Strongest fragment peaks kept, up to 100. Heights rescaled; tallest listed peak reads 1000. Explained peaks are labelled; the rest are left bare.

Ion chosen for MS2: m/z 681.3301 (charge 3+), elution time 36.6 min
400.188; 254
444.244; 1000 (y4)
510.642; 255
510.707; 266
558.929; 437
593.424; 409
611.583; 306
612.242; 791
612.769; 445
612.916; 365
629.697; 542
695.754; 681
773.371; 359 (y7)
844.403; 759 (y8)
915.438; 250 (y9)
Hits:
- DKAAAATAAGGGGGAAAEAEPEAK: 60%
Observed mass: 2040.968 Da

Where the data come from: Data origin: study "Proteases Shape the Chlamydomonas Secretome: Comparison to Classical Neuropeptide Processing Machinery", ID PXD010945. Derived from Chlamydomonas reinhardtii. Sample conditions: material: soluble secretome of mating gametes; extract: SDS-PAGE gel slice, tryptic digest. Proteins were digested with trypsin. Spectrometer: Orbitrap Fusion.